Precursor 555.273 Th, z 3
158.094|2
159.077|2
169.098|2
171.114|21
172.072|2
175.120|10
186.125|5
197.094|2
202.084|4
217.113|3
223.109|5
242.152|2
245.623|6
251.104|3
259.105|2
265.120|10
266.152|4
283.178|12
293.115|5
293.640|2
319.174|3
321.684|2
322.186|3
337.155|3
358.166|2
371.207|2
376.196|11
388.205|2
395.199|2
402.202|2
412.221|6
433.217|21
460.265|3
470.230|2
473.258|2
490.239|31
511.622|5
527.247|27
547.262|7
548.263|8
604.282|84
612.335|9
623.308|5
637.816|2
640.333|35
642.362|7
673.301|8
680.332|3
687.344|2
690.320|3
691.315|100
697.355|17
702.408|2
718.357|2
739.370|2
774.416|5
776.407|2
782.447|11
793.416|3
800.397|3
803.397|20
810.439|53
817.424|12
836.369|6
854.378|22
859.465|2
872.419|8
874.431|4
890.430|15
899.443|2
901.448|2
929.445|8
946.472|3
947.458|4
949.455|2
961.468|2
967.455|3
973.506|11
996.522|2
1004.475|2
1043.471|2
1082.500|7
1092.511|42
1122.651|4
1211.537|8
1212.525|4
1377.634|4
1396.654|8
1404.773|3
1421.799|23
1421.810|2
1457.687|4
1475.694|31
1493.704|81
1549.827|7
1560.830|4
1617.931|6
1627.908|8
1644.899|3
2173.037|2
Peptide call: AVPK[Carbamidomethyl]EDIYSGGGGGGSR
Posterior probability: 0.80
Also possible: [Carbamidomethyl]-AVPKEDIYSGGGGGGSR, 0.05
Localization is not certain.
From protein: Heterogeneous nuclear ribonucleoprotein A0 (HNRNPA0, Q13151) | Residues: 173-189
Fragment matches (first sequence): 175.120: y1 +R, 319.174: y3 +GS, 376.196: y4 +G, 433.217: y5 +G, 217.113: y5++, 490.239: y6 +G, 245.623: y6++, 547.262: y7 +G, 604.282: y8 +G, 691.315: y9 +S, 854.378: y10 +Y, 1082.500: y12 +DI, 1211.537: y13 +E, 1396.654: y14 +K[Carbamidomethyl], 1493.704: y15 +P, 171.114: b2 +AV, 697.355: b6, 810.439: b7 +I, 973.506: b8 +Y, 158.094: y1-NH3, 293.640: y8-H2O++, 673.301: y9-H2O, 337.155: y9-H2O++, 836.369: y10-H2O, 949.455: y11-H2O, 690.320: y14-NH3++, 1475.694: y15-H2O, 680.332: b6-NH3, 793.416: b7-NH3, 782.447: a7, 172.072: internal GGG, 202.084: internal SGG, 223.109: internal YS-CO, 251.104: internal YS, 259.105: internal SGGG, 283.178: internal PK[Carbamidomethyl], 412.221: internal PK[Carbamidomethyl]E, 527.247: internal PK[Carbamidomethyl]ED, 640.333: internal PK[Carbamidomethyl]EDI, 803.397: internal PK[Carbamidomethyl]EDIY

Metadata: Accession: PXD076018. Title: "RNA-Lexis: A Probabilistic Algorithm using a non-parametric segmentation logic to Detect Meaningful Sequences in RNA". Sample: Homo sapiens. Digestion was done with trypsin. The experiment used Orbitrap Exploris 480 as its mass spectrometer. Processing: isotope clusters collapsed and converted to charge 1; other peaks left as measured.